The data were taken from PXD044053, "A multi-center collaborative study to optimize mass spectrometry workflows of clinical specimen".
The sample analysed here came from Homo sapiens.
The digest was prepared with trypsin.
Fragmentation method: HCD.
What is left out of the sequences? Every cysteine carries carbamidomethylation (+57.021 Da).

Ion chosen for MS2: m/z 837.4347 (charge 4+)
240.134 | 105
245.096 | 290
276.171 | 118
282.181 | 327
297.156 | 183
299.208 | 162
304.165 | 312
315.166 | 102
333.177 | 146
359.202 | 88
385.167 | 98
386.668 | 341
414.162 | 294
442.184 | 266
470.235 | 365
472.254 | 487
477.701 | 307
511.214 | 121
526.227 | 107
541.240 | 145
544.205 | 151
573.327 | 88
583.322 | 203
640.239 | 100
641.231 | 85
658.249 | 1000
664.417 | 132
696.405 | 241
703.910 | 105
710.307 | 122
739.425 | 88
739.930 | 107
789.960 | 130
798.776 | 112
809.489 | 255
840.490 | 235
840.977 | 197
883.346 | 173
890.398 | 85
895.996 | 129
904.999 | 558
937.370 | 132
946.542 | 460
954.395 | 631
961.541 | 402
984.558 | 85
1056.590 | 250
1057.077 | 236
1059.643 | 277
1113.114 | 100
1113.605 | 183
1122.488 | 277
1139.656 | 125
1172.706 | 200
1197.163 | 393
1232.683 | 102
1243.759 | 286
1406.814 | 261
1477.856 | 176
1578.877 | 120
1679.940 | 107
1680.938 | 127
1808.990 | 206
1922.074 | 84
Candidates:
  NPSDPM(ox)PQAPALW(kyn)IETTAYALLHLLLHEGK [likely]
  NPSDP(ox)MPQAPALW(kyn)IETTAYALLHLLLHEGK [long shot]
Measured neutral mass: 3345.710 Da
Peak labels for the leading candidate:
mz,ion
240.134,int APA
245.096,int PM(ox)
276.171,int LW(kyn)-28
282.181,int PAL
297.156,int PQA
304.165,int LW(kyn)
315.166,y3-18
333.177,y3
414.162,b4
470.235,y4
472.254,int PALW(kyn)
511.214,b5
541.240,int PM(ox)PQA
544.205,int PSDPM(ox)
583.322,y5
640.239,b6-18
641.231,b6-17
658.249,b6
696.405,y6
703.910,y12^2
739.425,y13^2
739.930,y13^2 M+1
789.960,y14^2
809.489,y7
890.398,b9-64
895.996,y16-18^2
904.999,y16^2
937.370,b9-17
946.542,y8
954.395,b9
961.541,y17^2
1056.590,y18^2
1059.643,y9
1113.114,y19^2
1122.488,b11
1172.706,y10
1197.163,y21^2
1232.683,y22^2
1243.759,y11
1406.814,y12
1477.856,y13
1679.940,y15
1680.938,y15 M+1
1808.990,y16
1922.074,y17